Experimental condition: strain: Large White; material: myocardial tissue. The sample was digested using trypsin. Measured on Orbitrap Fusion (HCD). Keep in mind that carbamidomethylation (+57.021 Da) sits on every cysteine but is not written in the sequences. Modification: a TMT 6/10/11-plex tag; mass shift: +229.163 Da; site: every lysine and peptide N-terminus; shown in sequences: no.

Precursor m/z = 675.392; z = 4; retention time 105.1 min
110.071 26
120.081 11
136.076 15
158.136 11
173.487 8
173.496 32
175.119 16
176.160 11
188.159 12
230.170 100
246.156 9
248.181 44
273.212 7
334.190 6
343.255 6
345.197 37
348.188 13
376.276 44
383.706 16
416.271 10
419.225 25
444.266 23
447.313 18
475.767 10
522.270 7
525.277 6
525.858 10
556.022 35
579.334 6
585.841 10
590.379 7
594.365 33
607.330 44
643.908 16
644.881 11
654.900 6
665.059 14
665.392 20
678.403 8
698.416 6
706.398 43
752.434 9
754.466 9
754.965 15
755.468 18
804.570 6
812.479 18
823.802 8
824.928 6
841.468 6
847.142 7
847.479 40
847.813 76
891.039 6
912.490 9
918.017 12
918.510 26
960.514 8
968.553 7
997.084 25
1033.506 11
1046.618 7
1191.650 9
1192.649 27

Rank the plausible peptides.
DVYVPDDKEEFVKAK
ID confidence: almost certain

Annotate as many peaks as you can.
120.081 imm. F, 136.076 imm. Y, 230.170 intact tag, 345.197 b1, 376.276 y1, 416.271 a2, 444.266 b2, 447.313 y2, 525.858 y5 2+, 556.022 y8 3+, 579.334 a3, 590.379 y6 2+, 594.365 y9 3+, 607.330 b3, 654.900 y7 2+, 665.059 y11 3+, 665.392 y11 3+ 13C, 678.403 a4, 706.398 b4, 752.434 y13 3+, 804.570 y3, 824.928 b10 2+, 891.039 y9 2+, 997.084 y11 2+, 1033.506 b7, 1046.618 y12 2+

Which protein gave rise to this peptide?
Myosin-7 (MYH7, P79293), residues 36 to 50; number of other genes with the same peptide: 16.

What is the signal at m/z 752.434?
The ion at m/z 752.434 is y13 3+, corresponding to the last 13 residues (YVPDDKEEFVKAK), charge 3+.

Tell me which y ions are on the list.
y1, y2, y3, y5, y6, y7, y8, y9, y11, y12 and y13.